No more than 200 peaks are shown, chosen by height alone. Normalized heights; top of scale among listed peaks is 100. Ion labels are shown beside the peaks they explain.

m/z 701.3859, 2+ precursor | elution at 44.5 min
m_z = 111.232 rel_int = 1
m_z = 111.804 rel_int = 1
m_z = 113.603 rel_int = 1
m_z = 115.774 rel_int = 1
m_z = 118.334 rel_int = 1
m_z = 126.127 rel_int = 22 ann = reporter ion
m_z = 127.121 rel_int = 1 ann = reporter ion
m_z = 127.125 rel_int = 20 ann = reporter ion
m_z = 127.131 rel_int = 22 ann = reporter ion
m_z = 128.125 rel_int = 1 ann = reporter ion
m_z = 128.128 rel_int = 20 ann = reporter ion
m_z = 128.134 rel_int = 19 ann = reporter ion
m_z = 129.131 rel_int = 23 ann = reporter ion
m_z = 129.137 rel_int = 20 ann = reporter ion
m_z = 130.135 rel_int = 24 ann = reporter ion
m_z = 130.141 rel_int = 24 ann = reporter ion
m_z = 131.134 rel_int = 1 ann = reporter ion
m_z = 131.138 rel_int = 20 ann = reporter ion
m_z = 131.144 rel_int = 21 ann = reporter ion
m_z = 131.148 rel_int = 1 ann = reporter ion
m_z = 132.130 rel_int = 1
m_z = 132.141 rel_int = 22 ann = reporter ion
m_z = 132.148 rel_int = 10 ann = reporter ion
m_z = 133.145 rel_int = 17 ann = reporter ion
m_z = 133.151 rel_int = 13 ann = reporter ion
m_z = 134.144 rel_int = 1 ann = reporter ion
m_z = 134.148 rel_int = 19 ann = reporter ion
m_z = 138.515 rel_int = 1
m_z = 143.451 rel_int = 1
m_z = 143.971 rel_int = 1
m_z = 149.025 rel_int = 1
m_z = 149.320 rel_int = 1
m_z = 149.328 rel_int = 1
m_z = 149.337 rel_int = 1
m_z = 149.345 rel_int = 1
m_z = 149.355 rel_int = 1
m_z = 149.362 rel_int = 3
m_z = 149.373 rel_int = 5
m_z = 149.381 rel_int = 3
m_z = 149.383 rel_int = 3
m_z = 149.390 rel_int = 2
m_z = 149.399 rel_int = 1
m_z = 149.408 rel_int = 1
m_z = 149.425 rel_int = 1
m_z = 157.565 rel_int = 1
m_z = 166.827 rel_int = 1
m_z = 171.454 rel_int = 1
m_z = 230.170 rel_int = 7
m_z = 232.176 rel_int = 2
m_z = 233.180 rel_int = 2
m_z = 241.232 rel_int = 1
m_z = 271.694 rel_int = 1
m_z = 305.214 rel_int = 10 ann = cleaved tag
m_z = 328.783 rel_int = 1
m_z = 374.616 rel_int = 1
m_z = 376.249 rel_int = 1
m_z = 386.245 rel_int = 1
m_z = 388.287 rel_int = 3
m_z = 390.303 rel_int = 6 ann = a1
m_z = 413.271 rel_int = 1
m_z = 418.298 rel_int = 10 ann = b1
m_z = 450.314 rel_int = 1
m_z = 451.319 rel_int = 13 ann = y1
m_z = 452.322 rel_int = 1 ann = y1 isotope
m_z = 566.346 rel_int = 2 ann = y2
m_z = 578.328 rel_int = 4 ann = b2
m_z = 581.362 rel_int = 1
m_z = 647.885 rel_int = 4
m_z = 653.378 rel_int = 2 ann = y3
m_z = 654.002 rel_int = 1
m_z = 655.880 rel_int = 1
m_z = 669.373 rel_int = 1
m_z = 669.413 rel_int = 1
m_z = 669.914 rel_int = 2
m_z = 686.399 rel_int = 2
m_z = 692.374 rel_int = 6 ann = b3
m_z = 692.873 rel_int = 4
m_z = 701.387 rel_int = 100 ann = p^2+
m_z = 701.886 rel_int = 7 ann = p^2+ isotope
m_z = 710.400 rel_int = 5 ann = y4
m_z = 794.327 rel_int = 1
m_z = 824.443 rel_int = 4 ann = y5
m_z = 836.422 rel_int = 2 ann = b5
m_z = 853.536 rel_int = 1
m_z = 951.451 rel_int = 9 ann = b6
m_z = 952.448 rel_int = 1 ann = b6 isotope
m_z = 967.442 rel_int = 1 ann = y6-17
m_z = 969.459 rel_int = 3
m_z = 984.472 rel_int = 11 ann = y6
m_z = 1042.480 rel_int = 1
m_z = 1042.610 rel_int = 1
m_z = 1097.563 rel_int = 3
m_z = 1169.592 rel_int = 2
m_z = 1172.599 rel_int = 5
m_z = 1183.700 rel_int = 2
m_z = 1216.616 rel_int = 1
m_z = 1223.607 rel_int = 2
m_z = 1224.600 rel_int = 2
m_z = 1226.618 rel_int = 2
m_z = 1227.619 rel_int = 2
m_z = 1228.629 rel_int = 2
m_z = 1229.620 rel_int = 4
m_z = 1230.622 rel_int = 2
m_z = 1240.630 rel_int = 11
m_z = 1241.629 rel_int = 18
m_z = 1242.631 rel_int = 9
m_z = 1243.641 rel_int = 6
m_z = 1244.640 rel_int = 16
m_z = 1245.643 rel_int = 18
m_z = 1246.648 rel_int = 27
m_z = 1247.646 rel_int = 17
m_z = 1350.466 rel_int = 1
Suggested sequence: (+304.21)-LC(+57.02)NGSDK(+304.21) [99%]
Modifications: a TMTpro tag on the N-terminus, carbamidomethylation on C2 and a TMTpro tag on K7; Molecular formula: C46[13C]14H102N12[15N]4O19S; Precursor error: -0.5 ppm; Matched intensity: 69%; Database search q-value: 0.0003; Source protein: Oxysterol-binding protein-related protein 5 (OSBPL5, Q9H0X9); Location: 78-84; Taxon: Homo sapiens; Neutral mass: 1400.757 Da; Stretches of unproven order: none

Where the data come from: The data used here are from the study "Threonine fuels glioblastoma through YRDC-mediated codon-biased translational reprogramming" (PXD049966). Organism of origin: Homo sapiens. Conditions of this sample: strain: GSC456; material: glioblastoma stem cells; health: glioblastoma; fraction: 04. Protease: trypsin. Instrument = Orbitrap Fusion Lumos; fragmentation = HCD.